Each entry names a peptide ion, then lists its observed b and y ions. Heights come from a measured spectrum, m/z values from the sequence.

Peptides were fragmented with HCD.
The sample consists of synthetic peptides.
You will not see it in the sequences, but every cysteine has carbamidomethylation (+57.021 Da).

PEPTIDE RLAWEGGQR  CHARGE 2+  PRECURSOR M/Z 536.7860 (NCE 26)
175.119	380	y1
270.192	60	b2
341.230	80	b3
417.220	939	y4
527.309	60	b4
656.352	999	b5
713.373	120	b6
770.394	160	b7
803.379	160	y7
898.453	420	b8
916.464	549	y8

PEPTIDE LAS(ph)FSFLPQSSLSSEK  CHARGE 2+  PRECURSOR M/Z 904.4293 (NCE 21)
147.113	10	y1
352.127	20	b3
363.187	20	y3
450.219	40	y4
563.304	10	y5
586.227	20	b5
650.336	20	y6
733.296	30	b6
737.368	40	y7
812.369	30	y14++
846.380	120	b7
847.887	10	y15++
865.426	10	y8
962.479	999	y9
1071.491	20	b9
1075.563	210	y10
1222.631	80	y11
1309.663	80	y12
1456.732	10	y13

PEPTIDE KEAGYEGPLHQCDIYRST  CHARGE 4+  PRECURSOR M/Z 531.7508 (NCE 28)
120.066	350	y1
258.145	40	b2
329.182	50	b3
339.658	90	b6++
363.199	70	y3
386.203	340	b4
463.891	140	y11+++
482.898	70	y12+++
526.262	999	y4
549.267	709	b5
590.264	250	y9++
605.796	60	b11++
639.346	180	y5
646.806	80	y10++
678.309	100	b6
695.333	470	y11++
723.843	989	y12++
735.331	120	b7
743.325	430	b13++
754.373	100	y6
788.365	110	y13++
914.404	70	y7
1042.462	70	y8

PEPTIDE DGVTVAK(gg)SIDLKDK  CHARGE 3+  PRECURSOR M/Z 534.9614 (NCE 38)
147.113	200	y1
173.056	300	b2
252.163	20	y4++
262.140	480	y2
272.124	200	b3
373.172	120	b4
390.235	310	y3
409.735	10	y7++
472.240	120	b5
503.319	490	y4
530.803	250	y8++
543.277	30	b6
566.322	450	y9++
607.325	20	b11++
615.856	110	y10++
618.346	480	y5
666.380	160	y11++
671.372	70	b12++
731.430	240	y6
818.462	999	y7
985.531	70	b9
1060.600	230	y8
1131.637	420	y9
1230.705	20	y10

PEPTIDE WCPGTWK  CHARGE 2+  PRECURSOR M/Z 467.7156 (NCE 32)
147.113	70	y1
294.661	30	y5++
333.192	170	y2
347.117	160	b2
374.676	20	y6++
434.240	70	y3
491.261	110	y4
588.314	999	y5
602.239	10	b5
748.345	150	y6

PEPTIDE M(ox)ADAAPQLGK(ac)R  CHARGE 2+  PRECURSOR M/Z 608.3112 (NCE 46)
175.119	669	y1
219.080	999	b2
334.107	719	b3
345.224	70	y2
370.724	40	y6++
402.246	310	y3
405.144	230	b4
476.181	10	b5
515.330	280	y4
643.389	140	y5
740.441	979	y6
811.478	210	y7
882.516	250	y8
997.543	100	y9
1068.580	30	y10

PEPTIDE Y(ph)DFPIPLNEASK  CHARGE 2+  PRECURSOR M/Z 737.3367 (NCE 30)
147.113	20	y1
234.145	20	y2
305.182	30	y3
359.064	160	b2
379.706	60	y7++
434.225	30	y4
484.774	10	y9++
506.132	80	b3
548.267	60	y5
558.308	80	y10++
603.185	80	b4
661.352	10	y6
716.269	10	b5
758.404	999	y7
871.488	70	y8
968.541	410	y9
1115.609	30	y10

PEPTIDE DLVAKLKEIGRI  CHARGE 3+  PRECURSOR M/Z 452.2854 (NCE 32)
132.102	38	y1
229.118	377	b2
328.187	38	b3
345.224	151	y3
358.227	38	y6++
414.769	57	y7++
458.309	226	y4
478.816	283	y8++
514.335	735	y9++
563.869	999	y10++
587.351	283	y5
620.411	19	y11++
715.446	264	y6
828.530	189	y7
956.625	19	y8

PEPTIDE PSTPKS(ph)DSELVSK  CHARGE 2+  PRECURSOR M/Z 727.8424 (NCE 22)
147.113	160	y1
234.145	999	y2
286.140	569	b3
333.213	240	y3
446.297	320	y4
511.287	170	b5
561.739	150	b10++
585.276	579	y10++
611.274	180	b11++
635.800	829	y11++
654.790	190	b12++
662.372	300	y6
793.313	290	b7
944.397	260	y8
1009.387	280	b9
1122.471	210	b10
1169.545	979	y10
1221.540	759	b11

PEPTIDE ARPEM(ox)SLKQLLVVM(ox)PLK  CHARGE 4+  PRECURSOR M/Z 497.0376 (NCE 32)
147.113	160	y1
228.146	180	b2
260.197	60	y2
301.142	40	b5++
302.180	80	y5++
344.658	20	b6++
351.715	40	y6++
357.250	739	y3
401.200	10	b7++
454.241	80	b4
465.247	60	b8++
504.285	340	y4
529.277	659	b9++
554.317	130	y14+++
585.819	999	b10++
603.353	739	y5
642.361	250	b11++
691.895	120	b12++
702.422	669	y6
741.429	30	b13++
801.392	370	b7
815.506	40	y7
879.499	30	y15++
929.487	240	b8
1057.546	40	b9

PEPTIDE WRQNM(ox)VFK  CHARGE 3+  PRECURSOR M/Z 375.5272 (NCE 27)
147.113	649	y1
197.128	10	y3++
236.127	20	b3++
293.148	100	b4++
294.181	829	y2
366.666	160	b5++
393.250	360	y3
469.747	999	y7++
471.246	170	b3
489.734	30	b7++
540.285	110	y4
585.289	410	b4
654.328	30	y5
732.325	90	b5
782.387	20	y6
831.393	30	b6